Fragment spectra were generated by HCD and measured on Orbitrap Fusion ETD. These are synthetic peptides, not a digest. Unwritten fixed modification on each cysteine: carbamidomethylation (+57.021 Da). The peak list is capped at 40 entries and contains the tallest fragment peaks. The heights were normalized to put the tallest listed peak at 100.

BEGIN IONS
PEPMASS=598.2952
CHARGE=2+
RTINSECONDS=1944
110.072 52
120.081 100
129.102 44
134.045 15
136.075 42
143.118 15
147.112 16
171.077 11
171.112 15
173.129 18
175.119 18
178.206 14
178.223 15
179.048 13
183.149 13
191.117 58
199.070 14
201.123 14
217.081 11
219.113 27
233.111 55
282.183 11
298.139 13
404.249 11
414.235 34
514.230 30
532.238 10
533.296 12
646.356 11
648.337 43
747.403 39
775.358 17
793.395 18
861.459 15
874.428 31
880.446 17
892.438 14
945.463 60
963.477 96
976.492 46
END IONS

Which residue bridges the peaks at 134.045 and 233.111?
Measured gap 99.066 versus residue mass 99.068: a match to valine (V).

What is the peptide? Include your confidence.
{"ESVSFKDVAVD": 0.99}

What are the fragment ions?
120.081,imm F
963.477,b9+
945.463,b9-H2O+
233.111,y2+
414.235,internal KDVA
874.428,b8-H2O+
793.395,b7+
880.446,y8+
775.358,b7-H2O+
134.045,y1+
143.118,internal VA-CO
171.112,internal VA
199.070,b2-H2O+
892.438,b8+
298.139,b3-H2O+
646.356,y6+
217.081,b2+
532.238,b5-H2O+